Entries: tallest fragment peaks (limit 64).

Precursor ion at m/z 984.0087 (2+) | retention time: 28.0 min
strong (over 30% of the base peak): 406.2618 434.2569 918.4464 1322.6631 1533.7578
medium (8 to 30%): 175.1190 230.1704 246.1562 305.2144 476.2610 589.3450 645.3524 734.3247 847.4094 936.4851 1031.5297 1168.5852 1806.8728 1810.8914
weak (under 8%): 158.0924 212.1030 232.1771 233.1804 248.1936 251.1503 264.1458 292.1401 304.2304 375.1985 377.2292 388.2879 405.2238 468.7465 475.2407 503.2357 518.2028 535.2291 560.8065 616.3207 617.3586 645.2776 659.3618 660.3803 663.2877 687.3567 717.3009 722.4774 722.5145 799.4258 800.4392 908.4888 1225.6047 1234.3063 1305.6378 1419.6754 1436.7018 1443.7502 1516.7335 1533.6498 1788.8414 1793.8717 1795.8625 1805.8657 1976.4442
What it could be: {"[TMTpro]-EPNPGHLAIAQC[Carbamidomethyl]EAR": "99%"}
Chemical formula: C77[13C]7H136N24[15N]2O26S
Explained intensity: 80%
Bond coverage: 14 of 14
Source protein: NAD-dependent protein deacylase sirtuin-5, mitochondrial (Sirt5, Q68FX9)
Residues the ladder does not order: none
Matched peaks:
b1: 434.2569
y14: 1533.7578
a1: 406.2618
y12: 1322.6631
y8: 918.4464
b3: 645.3524
y2: 246.1562
y9: 1031.5297
y6: 734.3247
tag ion: 305.2144
y7: 847.4094
internal PGHLA: 476.2610
b6: 936.4851
y1: 175.1190
internal PGHLAI: 589.3450
y10: 1168.5852
y4: 535.2291
internal PNPGH: 503.2357
y11: 1225.6047
internal PNPGHL: 616.3207
internal PN: 212.1030
internal PGH: 292.1401
internal PGHL: 405.2238
b5: 799.4258
y12-NH3: 1305.6378
y14-NH3: 1516.7335
y4-NH3: 518.2028
y13-NH3: 1419.6754
y5: 663.2877
a6: 908.4888
y1-NH3: 158.0924
internal HL: 251.1503
y13: 1436.7018
b8^2: 560.8065
y3: 375.1985
y5-H2O: 645.2776
y6-NH3: 717.3009

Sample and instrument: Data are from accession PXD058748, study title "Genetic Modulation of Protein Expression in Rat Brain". Origin (species): Rattus norvegicus. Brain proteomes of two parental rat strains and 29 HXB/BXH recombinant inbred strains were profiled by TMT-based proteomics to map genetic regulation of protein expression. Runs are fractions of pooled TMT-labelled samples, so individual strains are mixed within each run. Recorded for this sample: material: whole brain. Digestion enzyme: trypsin. These are HCD spectra acquired on Orbitrap Fusion.